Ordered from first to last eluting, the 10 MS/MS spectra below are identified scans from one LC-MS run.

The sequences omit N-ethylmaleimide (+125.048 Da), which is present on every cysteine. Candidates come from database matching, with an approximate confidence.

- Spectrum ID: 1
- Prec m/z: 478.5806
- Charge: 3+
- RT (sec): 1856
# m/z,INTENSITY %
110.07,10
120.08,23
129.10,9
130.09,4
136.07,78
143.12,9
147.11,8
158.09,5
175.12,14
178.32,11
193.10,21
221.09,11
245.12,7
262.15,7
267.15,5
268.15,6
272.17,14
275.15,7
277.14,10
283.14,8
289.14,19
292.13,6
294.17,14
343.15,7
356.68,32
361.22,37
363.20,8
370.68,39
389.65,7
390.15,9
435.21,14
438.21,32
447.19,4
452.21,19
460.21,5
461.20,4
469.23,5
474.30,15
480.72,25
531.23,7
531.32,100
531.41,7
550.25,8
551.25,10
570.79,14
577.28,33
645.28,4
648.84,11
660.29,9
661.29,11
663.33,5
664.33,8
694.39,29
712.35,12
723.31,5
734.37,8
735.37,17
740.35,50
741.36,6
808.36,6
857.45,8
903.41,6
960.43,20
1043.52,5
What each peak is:
- y1 +R, 175.12
- y2 +S, 262.15
- y3 +V, 361.22
- y4 +I, 474.30
- y5 +G, 531.32
- y6 +Y, 694.39
- y7 +Y, 857.45
- y9 +GE, 1043.52
- y10^2 +P, 570.79
- y11^2 +R, 648.84
- b2 +HR, 294.17
- b5 +PGE, 577.28
- b5^2, 289.14
- b6 +Y, 740.35
- b6^2, 370.68
- b7 +Y, 903.41
- b7^2, 452.21
- b8 +G, 960.43
- b8^2, 480.72
- y1-NH3, 158.09
- y2-NH3, 245.12
- b2-NH3, 277.14
- b6-NH3, 723.31
- a6, 712.35
- YG-CO internal, 193.10
- YG internal, 221.09
- immonium H, 110.07
- immonium Y, 136.07
Suggested sequence: HRPGEYYGIVSR
Est. probability: 0.99
Calculated monoisotopic mass: 1432.7211 Da

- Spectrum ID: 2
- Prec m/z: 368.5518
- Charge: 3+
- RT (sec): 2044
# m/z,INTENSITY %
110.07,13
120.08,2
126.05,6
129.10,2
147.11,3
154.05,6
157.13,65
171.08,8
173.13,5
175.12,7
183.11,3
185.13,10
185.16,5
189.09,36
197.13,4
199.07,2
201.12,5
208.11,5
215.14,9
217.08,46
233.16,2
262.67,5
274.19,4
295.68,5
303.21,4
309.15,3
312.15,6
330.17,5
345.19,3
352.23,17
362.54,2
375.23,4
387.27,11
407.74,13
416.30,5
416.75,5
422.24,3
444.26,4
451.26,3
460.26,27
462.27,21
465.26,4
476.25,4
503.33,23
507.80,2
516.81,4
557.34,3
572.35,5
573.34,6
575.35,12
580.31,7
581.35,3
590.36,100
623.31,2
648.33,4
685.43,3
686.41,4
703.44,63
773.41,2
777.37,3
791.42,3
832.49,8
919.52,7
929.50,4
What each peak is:
- y1 +K, 147.11
- y2 +R, 303.21
- y3 +L, 416.30
- y4 +S, 503.33
- y5 +S, 590.36
- y5^2, 295.68
- y6 +I, 703.44
- y6^2, 352.23
- y7 +E, 832.49
- y7^2, 416.75
- y8 +S, 919.52
- y8^2, 460.26
- y9^2 +L, 516.81
- b2 +AL, 185.13
- y1-H2O, 129.10
- y5-H2O, 572.35
- y5-NH3, 573.34
- y6-H2O, 685.43
- y7-H2O^2, 407.74
- y8-H2O^2, 451.26
- y9-H2O^2, 507.80
- a2, 157.13
- precursor-H2O^3, 362.54
- LS-CO internal, 173.13
- LS-H2O internal, 183.11
- SE-CO internal, 189.09
- SE-H2O internal, 199.07
- LS internal, 201.12
- SE internal, 217.08
- LSE-H2O internal, 312.15
- LSE internal, 330.17
- SSLR internal, 444.26
Suggested sequence: ALSEISSLRK
Est. probability: 0.99
Calculated monoisotopic mass: 1102.6346 Da

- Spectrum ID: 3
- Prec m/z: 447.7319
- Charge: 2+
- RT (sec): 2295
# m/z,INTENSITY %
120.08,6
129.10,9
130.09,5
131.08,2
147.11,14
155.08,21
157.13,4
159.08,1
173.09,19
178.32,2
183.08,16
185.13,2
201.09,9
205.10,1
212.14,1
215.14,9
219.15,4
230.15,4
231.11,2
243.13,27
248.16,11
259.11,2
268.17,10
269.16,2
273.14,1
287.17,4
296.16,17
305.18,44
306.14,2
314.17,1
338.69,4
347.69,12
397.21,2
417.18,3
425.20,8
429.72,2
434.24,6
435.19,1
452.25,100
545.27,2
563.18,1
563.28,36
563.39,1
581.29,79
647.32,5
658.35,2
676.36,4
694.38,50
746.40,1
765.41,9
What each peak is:
- y1 +K, 147.11
- y2 +T, 248.16
- y3 +G, 305.18
- y4 +F, 452.25
- y5 +E, 581.29
- y6 +L, 694.38
- y6^2, 347.69
- y7 +A, 765.41
- b2 +EA, 201.09
- b3 +L, 314.17
- y1-H2O, 129.10
- y1-NH3, 130.09
- y2-H2O, 230.15
- y3-H2O, 287.17
- y4-H2O, 434.24
- y5-H2O, 563.28
- y6-H2O, 676.36
- y6-H2O^2, 338.69
- b2-H2O, 183.08
- b3-H2O, 296.16
- b4-H2O, 425.20
- a2, 173.09
- GT-CO internal, 131.08
- AL-CO internal, 157.13
- GT internal, 159.08
- AL internal, 185.13
- FG internal, 205.10
- LE-CO internal, 215.14
- LE internal, 243.13
- FGT internal, 306.14
- EFGT internal, 435.19
- immonium F, 120.08
Suggested sequence: EALEFGTK
Est. probability: 0.99
Calculated monoisotopic mass: 893.4494 Da

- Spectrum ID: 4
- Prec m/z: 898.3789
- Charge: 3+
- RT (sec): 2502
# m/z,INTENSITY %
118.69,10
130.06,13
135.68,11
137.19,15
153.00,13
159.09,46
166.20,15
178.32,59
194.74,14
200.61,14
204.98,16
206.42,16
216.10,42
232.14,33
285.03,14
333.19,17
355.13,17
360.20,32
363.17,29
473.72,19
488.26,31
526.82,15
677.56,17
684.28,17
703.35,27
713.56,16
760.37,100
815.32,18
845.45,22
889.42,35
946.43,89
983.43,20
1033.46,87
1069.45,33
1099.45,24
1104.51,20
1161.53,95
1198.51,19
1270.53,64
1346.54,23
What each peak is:
- y2 +GR, 232.14
- y3 +Q, 360.20
- y4 +Q, 488.26
- y6 +SQ, 703.35
- y7 +G, 760.37
- y8 +E, 889.42
- y9 +G, 946.43
- y9^2, 473.72
- y10 +S, 1033.46
- y11 +A, 1104.51
- y12 +G, 1161.53
- b7, 815.32
- b14, 1346.54
- b4-H2O, 355.13
- b11-H2O, 1099.45
- SQ internal, 216.10
- immonium W, 159.09
Suggested sequence: EGDAWQQGGTSGDGWGASGEGSQQQGR
Est. probability: 0.90
Calculated monoisotopic mass: 2692.1134 Da

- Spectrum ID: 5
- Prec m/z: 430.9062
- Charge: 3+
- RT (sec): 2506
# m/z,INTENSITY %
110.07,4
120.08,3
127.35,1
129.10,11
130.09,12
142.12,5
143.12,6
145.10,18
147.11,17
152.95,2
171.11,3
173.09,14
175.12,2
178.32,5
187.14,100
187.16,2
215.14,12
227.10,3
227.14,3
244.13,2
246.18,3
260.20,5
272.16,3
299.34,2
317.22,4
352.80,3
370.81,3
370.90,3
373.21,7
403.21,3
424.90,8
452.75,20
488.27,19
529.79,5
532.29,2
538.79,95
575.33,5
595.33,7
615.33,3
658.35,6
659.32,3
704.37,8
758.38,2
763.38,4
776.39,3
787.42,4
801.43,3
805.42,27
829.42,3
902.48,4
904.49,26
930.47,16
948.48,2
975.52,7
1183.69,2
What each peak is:
- y1 +K, 147.11
- y3 +PE, 373.21
- y5 +RE, 658.35
- y6 +F, 805.42
- y6^2, 403.21
- y7 +V, 904.49
- y7^2, 452.75
- y8 +A, 975.52
- y8^2, 488.27
- y9^2 +T, 538.79
- y10^2 +I, 595.33
- b2 +TI, 215.14
- y1-H2O, 129.10
- y1-NH3, 130.09
- y6-H2O, 787.42
- y9-H2O^2, 529.79
- a2, 187.14
- precursor-H2O^3, 424.90
- AV-CO internal, 143.12
- TA-CO internal, 145.10
- AV internal, 171.11
- TA internal, 173.09
- EP internal, 227.10
- TAV internal, 272.16
- immonium F, 120.08
Suggested sequence: TITAVFREPEK
Est. probability: 0.99
Calculated monoisotopic mass: 1289.6980 Da; Taxon: Rhodotorula toruloides

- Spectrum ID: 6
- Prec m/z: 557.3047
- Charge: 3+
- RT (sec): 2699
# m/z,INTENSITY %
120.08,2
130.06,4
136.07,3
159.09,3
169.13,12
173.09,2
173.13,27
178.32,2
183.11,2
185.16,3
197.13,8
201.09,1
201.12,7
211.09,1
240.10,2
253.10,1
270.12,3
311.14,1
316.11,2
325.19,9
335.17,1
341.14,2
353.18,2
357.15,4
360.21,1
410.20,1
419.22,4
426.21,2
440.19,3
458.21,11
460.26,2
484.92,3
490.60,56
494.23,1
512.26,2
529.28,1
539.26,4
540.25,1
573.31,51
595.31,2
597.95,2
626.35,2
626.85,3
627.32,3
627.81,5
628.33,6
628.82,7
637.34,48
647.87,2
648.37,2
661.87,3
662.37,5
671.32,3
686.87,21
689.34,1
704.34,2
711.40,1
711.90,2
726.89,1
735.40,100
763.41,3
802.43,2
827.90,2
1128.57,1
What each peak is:
- y7, 763.41
- y8^2 +R, 460.26
- y10^2 +PE, 573.31
- y11^2 +Q, 637.34
- y12^2 +V, 686.87
- y13^2 +P, 735.40
- y13^3, 490.60
- b2 +SL, 201.12
- y10-NH3, 1128.57
- y11-H2O^2, 628.33
- y11-NH3^2, 628.82
- y13-NH3^2, 726.89
- b2-H2O, 183.11
- a2, 173.13
- PV-CO internal, 169.13
- PV internal, 197.13
- PVQ internal, 325.19
- immonium Y, 136.07
Suggested sequence: SLPVQPERPTGIYGR
Est. probability: 0.90
Calculated monoisotopic mass: 1668.8948 Da

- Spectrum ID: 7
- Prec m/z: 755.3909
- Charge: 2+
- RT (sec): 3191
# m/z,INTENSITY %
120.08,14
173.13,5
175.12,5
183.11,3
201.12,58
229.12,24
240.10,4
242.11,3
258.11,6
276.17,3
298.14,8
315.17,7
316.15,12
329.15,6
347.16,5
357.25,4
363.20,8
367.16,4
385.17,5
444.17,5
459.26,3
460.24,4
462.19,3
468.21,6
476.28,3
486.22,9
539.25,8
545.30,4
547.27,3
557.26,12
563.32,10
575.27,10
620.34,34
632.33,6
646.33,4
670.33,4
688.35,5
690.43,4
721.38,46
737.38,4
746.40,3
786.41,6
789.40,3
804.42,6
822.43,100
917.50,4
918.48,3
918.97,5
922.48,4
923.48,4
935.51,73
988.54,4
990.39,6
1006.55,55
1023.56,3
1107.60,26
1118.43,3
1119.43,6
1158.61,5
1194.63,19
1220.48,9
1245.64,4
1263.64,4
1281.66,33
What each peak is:
- y1 +R, 175.12
- y2 +T, 276.17
- y3 +S, 363.20
- y4 +L, 476.28
- y5 +S, 563.32
- y6 +G, 620.34
- y7 +T, 721.38
- y8 +T, 822.43
- y9 +L, 935.51
- y10 +A, 1006.55
- y11 +T, 1107.60
- y12 +S, 1194.63
- y13 +S, 1281.66
- b2 +DI, 229.12
- b3 +S, 316.15
- b6 +STA, 575.27
- b7 +L, 688.35
- b8 +T, 789.40
- y4-NH3, 459.26
- y5-H2O, 545.30
- y8-H2O, 804.42
- y9-H2O, 917.50
- y10-H2O, 988.54
- y13-H2O, 1263.64
- y13-H2O^2, 632.33
- b3-H2O, 298.14
- b4-H2O, 385.17
- b5-H2O, 486.22
- b6-H2O, 557.26
- b7-H2O, 670.33
- a2, 201.12
- a6, 547.27
- SSTA internal, 347.16
Suggested sequence: DISSTALTTGSLSTR
Est. probability: 0.99
Calculated monoisotopic mass: 1508.7682 Da

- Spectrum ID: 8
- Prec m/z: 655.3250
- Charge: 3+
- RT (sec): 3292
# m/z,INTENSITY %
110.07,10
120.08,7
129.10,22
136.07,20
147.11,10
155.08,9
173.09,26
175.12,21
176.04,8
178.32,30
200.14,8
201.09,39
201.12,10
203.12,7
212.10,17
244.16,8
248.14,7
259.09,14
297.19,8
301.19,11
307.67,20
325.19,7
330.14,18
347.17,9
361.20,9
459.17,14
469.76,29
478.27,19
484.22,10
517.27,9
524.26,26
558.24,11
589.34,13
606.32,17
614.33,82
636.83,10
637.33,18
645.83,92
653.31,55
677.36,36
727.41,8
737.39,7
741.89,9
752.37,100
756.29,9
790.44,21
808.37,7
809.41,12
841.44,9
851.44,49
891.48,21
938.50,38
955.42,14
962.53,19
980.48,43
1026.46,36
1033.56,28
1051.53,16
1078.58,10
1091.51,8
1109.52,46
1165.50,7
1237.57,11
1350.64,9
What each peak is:
- y1 +R, 175.12
- y3 +GD, 347.17
- y5 +GL, 517.27
- y6 +P, 614.33
- y6^2, 307.67
- y7 +L, 727.41
- y8 +N, 841.44
- y9 +P, 938.50
- y9^2, 469.76
- b2 +AK, 200.14
- b3 +P, 297.19
- b9, 955.42
- b10 +A, 1026.46
- b12 +PN, 1237.57
- b13 +L, 1350.64
- b16^2 +PGL, 809.41
- y3-NH3, 330.14
- PNL internal, 325.19
Suggested sequence: AKPEGGWNDAPNLPGLGDR
Est. probability: 0.99
Calculated monoisotopic mass: 1962.9548 Da

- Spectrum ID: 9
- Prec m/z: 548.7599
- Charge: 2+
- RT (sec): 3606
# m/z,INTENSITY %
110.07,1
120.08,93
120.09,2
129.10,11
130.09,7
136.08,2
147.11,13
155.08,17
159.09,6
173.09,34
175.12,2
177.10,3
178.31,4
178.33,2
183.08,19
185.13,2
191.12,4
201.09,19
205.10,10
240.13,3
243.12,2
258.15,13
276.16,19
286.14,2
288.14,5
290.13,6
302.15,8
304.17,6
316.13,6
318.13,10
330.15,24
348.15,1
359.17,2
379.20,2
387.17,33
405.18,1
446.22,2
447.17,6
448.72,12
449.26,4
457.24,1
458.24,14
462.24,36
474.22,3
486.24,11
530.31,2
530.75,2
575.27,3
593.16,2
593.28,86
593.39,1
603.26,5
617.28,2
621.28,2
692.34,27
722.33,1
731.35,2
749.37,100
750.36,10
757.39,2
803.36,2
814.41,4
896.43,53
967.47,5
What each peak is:
- y1 +K, 147.11
- y2 +E, 276.16
- y3 +W, 462.24
- y4 +M, 593.28
- y5 +V, 692.34
- y6 +G, 749.37
- y7 +F, 896.43
- y7^2, 448.72
- y8 +A, 967.47
- b2 +EA, 201.09
- b3 +F, 348.15
- b4 +G, 405.18
- y1-H2O, 129.10
- y1-NH3, 130.09
- y2-H2O, 258.15
- y4-H2O, 575.27
- y4-H2O^2, 288.14
- y6-H2O, 731.35
- b2-H2O, 183.08
- b3-H2O, 330.15
- b4-H2O, 387.17
- b5-H2O, 486.24
- b6-H2O, 617.28
- b7-H2O, 803.36
- a2, 173.09
- FG-CO internal, 177.10
- FG internal, 205.10
- MW-CO internal, 290.13
- FGV internal, 304.17
- WE internal, 316.13
- MW internal, 318.13
- MWE internal, 447.17
- GVMW internal, 474.22
- immonium F, 120.08
- immonium W, 159.09
Suggested sequence: EAFGVMWEK
Est. probability: 0.99
Calculated monoisotopic mass: 1095.5059 Da

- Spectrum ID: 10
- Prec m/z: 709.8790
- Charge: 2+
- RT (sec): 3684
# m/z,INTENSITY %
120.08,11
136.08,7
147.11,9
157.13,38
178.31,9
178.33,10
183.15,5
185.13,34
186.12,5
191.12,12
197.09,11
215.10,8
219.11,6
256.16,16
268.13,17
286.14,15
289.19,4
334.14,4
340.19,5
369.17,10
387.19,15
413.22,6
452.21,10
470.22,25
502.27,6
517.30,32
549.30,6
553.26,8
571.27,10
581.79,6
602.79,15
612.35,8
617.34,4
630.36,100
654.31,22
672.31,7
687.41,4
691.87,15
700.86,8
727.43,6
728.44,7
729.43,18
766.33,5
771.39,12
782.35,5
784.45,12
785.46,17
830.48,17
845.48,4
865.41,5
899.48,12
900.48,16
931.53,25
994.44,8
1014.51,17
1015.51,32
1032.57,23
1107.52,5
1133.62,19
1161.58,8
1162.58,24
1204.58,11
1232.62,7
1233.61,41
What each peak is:
- y1 +K, 147.11
- y3 +AA, 289.19
- y6 +PPF, 630.36
- y7 +V, 729.43
- y8 +T, 830.48
- y9 +T, 931.53
- y10 +T, 1032.57
- y11 +T, 1133.62
- b2 +(+42.01)-AT, 215.10
- b3 +A, 286.14
- b4 +T, 387.19
- b2-H2O, 197.09
- b3-H2O, 268.13
- b4-H2O, 369.17
- b5-H2O, 470.22
- b6-H2O, 571.27
- b7-H2O, 672.31
- b8-H2O, 771.39
- FA-CO internal, 191.12
- FA internal, 219.11
- PPFA internal, 413.22
- immonium F, 120.08
Suggested sequence: (+42.01)-ATATTTTVPPFAAK
Est. probability: 0.99
Calculated monoisotopic mass: 1417.7453 Da

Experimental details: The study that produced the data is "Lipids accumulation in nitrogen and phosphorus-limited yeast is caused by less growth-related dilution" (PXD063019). Species listed for the study: Yarrowia lipolytica and Rhodotorula toruloides. Recorded for this sample: strain: IFO0880; material: cells; method: label-free data-dependent acquisition, Orbitrap Fusion Lumos. Digestion of the proteins employed trypsin. Fragmentation: HCD.